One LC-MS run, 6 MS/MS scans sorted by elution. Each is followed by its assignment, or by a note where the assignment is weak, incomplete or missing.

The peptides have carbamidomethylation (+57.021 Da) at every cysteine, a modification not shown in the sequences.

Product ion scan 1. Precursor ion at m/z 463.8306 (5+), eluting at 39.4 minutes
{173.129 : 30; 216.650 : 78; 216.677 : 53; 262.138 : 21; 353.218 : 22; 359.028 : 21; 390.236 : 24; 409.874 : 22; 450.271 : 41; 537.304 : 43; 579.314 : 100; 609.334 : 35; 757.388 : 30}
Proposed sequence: EIKPEMDSDKTVANGYFKDK [60%]
What each peak is:
y2+ +DK	262.138
y3+ +K	390.236
y4+ +F	537.304
y6+ +GY	757.388
b3-H2O+	353.218
b4-H2O+	450.271
b5-H2O+	579.314

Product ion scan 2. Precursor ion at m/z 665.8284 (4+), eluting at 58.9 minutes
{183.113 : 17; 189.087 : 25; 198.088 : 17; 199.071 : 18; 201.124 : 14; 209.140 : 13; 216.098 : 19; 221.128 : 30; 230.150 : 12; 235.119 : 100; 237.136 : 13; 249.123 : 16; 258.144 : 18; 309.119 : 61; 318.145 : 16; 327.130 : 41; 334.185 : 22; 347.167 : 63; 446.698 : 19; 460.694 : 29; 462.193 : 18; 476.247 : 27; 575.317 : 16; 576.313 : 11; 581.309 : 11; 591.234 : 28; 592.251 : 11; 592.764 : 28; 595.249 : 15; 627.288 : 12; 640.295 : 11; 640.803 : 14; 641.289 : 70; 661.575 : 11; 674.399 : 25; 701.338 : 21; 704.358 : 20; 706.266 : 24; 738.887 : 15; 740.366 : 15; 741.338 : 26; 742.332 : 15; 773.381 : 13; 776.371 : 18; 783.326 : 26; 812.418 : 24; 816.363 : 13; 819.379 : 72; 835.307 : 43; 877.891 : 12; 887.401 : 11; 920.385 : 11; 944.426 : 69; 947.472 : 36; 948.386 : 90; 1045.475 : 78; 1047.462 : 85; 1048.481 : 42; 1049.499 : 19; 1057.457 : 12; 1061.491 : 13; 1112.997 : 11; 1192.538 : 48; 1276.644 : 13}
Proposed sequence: QSQVENDHVFSIDLTKDEVSNQK [90%]
What each peak is:
y4+	476.247
y5+ +V	575.317
y6+ +E	704.358
y7+ +D	819.379
y8+ +K	947.472
y10++ +LT	581.309
y11+ +D	1276.644
y13++ +SI	738.887
y14++ +F	812.418
b2+ +QS	216.098
b10++	592.764
y2-NH3+	258.144
b2-H2O+	198.088
b2-NH3+	199.071
b3-NH3+	327.130
b7-H2O+	783.326
b8-H2O+	920.385
b8-H2O++	460.694
b11-H2O++	627.288
b13-H2O++	741.338
prec-NH3++++	661.575

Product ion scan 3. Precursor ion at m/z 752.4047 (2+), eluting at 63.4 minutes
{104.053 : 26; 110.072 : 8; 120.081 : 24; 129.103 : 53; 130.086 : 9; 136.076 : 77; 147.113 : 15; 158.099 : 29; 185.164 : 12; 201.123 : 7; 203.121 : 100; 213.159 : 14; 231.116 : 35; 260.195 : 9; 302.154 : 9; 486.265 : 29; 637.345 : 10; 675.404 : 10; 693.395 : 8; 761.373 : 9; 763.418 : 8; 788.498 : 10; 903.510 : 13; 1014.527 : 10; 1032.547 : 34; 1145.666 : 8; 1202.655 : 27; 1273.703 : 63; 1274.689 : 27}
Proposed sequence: MVAGLEDITKGELK [99%]
What each peak is:
y1+ +K	147.113
y2+ +L	260.195
y6+	675.404
y7+ +I	788.498
y8+ +D	903.510
y9+ +E	1032.547
y11+ +GL	1202.655
y12+ +A	1273.703
y12++	637.345
b2+ +MV	231.116
b3+ +A	302.154
y1-H2O+	129.103
y1-NH3+	130.086
y9-H2O+	1014.527
a2+	203.121
Imm-M	104.053

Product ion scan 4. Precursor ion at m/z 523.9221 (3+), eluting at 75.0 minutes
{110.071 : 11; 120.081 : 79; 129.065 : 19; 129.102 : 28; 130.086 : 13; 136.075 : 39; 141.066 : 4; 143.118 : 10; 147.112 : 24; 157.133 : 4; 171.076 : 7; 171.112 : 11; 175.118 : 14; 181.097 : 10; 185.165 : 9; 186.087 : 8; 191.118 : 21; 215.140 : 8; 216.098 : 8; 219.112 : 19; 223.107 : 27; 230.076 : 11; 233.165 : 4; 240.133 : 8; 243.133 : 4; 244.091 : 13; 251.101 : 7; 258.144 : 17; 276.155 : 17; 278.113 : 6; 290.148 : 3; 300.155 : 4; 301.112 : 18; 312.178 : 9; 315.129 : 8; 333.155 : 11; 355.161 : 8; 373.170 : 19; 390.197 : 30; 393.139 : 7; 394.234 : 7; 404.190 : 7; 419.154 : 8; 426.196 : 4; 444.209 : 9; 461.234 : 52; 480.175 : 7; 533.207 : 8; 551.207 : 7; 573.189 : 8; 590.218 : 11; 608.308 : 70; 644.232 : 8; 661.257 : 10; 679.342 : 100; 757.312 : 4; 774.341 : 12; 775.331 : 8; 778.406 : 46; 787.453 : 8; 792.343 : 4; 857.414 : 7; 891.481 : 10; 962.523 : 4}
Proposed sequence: GASYNDALVAFANEK [99%]
What each peak is:
y1+ +K	147.112
y2+ +E	276.155
y3+ +N	390.197
y4+ +A	461.234
y5+ +F	608.308
y6+ +A	679.342
y7+ +V	778.406
y9+ +AL	962.523
b2+ +GA	129.065
b3+ +S	216.098
b8+	792.343
y1-H2O+	129.102
y1-NH3+	130.086
y2-H2O+	258.144
y3-NH3+	373.170
y4-NH3+	444.209
b6-H2O+	590.218
b7-H2O+	661.257
b8-H2O+	774.341
b8-NH3+	775.331
VA-CO internal	143.118
VA internal	171.112
AN internal	186.087
AF-CO internal	191.118
AF internal	219.112
SY-CO internal	223.107
ND internal	230.076
NE internal	244.091
SY internal	251.101
YN internal	278.113
AFA internal	290.148
DAL internal	300.155
NDA internal	301.112
ANE internal	315.129
FAN internal	333.155
YND internal	393.139
AFAN internal	404.190
Imm-F	120.081
Imm-Y	136.075

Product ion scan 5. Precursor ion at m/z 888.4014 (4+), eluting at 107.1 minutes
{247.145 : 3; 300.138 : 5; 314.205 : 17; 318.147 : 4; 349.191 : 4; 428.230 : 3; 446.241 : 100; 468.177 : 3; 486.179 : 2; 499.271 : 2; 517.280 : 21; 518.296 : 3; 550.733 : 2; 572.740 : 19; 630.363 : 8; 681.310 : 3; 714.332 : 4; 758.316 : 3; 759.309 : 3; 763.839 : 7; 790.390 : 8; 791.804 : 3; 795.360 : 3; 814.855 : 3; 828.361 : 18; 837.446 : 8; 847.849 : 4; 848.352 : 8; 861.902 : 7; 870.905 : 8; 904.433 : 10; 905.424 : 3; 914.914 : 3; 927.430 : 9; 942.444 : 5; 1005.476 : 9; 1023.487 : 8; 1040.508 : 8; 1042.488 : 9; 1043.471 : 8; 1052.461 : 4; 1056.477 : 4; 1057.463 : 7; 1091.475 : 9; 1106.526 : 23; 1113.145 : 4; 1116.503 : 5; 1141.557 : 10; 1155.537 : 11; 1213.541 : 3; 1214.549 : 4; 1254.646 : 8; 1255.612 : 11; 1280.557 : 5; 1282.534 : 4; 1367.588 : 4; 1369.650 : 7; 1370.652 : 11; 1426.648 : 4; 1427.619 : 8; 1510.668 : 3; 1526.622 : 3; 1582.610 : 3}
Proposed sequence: GVSADNYSYDNKLNSAFNIGEQDNNQGAELM(+15.99)R [60%]
What each peak is:
b13+	1427.619
b13++	714.332
b15++ +NS	814.855
b17-H2O++	914.914
b20-NH3++	1057.463

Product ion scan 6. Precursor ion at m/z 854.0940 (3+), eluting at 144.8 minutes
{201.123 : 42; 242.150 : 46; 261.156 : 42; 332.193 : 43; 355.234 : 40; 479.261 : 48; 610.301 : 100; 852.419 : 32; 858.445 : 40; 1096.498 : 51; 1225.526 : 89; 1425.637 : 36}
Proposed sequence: QLIYVNSGLFSIEDEIEMFANK [90%]
What each peak is:
y2+ +NK	261.156
y3+ +A	332.193
y4+ +F	479.261
y5+ +M	610.301
y9+	1096.498
b2+ +QL	242.150
b3+ +I	355.234
SI internal	201.123

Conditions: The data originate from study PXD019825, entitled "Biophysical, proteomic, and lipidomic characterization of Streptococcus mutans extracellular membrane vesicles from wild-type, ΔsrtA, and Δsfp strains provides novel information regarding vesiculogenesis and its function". The material is from Streptococcus mutans serotype C. Conditions of this sample: material: cytoplasmic membrane; medium: Terleckyj defined medium; genotype: srtA deletion. The enzyme used for digestion was trypsin. What were the spectra measured on? Q Exactive HF.